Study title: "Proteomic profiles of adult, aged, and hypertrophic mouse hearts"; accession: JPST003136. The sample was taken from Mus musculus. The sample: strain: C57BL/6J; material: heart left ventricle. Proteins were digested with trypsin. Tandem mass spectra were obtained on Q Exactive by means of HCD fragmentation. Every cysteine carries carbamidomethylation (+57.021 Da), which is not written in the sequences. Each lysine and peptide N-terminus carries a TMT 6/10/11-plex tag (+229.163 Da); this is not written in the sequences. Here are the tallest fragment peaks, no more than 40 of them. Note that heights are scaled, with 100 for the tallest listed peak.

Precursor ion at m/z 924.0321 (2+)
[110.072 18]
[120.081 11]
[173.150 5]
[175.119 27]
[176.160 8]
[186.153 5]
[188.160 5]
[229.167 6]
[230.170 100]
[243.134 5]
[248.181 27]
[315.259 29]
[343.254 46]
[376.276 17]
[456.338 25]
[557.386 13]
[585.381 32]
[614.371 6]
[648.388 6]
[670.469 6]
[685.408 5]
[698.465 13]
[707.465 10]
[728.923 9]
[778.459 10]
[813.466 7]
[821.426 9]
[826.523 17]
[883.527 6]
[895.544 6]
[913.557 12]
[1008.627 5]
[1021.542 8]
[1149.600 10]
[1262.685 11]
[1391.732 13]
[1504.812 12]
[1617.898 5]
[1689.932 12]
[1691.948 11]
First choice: LLELQSIGTNNFLR
Estimated confidence: confident
Mods: only the fixed ones | Calculated monoisotopic mass: 1846.0515 Da | Precursor error: -1.0 ppm | Intensity explained: 69% | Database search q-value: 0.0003 | Source protein: Mitochondrial proton/calcium exchanger protein (Letm1, Q9Z2I0) | Residues: 331-344 | Precursor neutral mass: 1846.050 Da | Residues the ladder does not order: G8-L13
Peaks accounted for:
[110.072 18] unknown
[120.081 11] imm(F)
[173.150 5] unknown
[175.119 27] y_1
[176.160 8] unknown
[186.153 5] unknown
[188.160 5] unknown
[229.167 6] unknown
[230.170 100] tag ion
[243.134 5] internal LE
[248.181 27] unknown
[315.259 29] a_1
[343.254 46] b_1
[376.276 17] unknown
[456.338 25] b_2
[557.386 13] a_3
[585.381 32] b_3
[614.371 6] unknown
[648.388 6] unknown
[670.469 6] a_4
[685.408 5] unknown
[698.465 13] b_4
[707.465 10] unknown
[728.923 9] unknown
[778.459 10] unknown
[813.466 7] unknown
[821.426 9] y_7
[826.523 17] b_5
[883.527 6] unknown
[895.544 6] b_6-H2O
[913.557 12] b_6
[1008.627 5] b_7-H2O
[1021.542 8] y_9
[1149.600 10] y_10
[1262.685 11] y_11
[1391.732 13] y_12
[1504.812 12] y_13
[1617.898 5] unknown
[1689.932 12] unknown
[1691.948 11] unknown